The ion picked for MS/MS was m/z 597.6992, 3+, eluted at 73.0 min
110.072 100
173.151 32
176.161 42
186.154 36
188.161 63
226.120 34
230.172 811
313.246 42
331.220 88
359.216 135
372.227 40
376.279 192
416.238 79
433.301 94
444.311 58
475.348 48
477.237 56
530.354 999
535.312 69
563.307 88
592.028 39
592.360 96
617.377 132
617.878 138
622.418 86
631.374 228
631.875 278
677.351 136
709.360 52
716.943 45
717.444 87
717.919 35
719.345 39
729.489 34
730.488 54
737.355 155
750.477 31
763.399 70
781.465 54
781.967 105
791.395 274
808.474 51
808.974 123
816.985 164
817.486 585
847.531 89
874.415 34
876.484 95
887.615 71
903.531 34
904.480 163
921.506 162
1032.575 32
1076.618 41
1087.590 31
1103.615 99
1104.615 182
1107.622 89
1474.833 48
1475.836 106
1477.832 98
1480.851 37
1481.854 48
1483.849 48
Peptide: [TMT6plex]-EGFNNLK[TMT6plex]PGK[TMT6plex]
Probability correct: 99%
Mods: a TMT 6/10/11-plex tag on the N-terminus, a TMT 6/10/11-plex tag on K7 and a TMT 6/10/11-plex tag on K10
Chemical formula: C73[13C]12H138N17[15N]3O21
Calculated monoisotopic mass: 1790.0659 Da
Cleavages seen: 9 of 9
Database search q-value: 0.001
From protein: DNA topoisomerase 3 (topB, B8FZ29)
Order not fixed by the main ion series: none
Annotation: y3 at 530.35, tag ion at 230.17, b7^2 iso1 at 631.88, b5 at 791.40, b7^2 at 631.37, y1 at 376.28, b6 at 904.48, b4 at 677.35, b1 at 359.22, a6 at 876.48, y2 at 433.30, a1 at 331.22, b3 at 563.31, b2 at 416.24, y4 at 887.62, a5 at 763.40, a3 at 535.31, y4^2 at 444.31, y9^2 at 716.94, prec-17^3 at 592.03

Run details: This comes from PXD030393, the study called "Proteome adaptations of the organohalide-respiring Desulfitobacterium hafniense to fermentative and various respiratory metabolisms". Biological source: Desulfitobacterium hafniense DCB-2. The digesting enzyme was trypsin. Instrument: Orbitrap Fusion Lumos; fragmentation: HCD.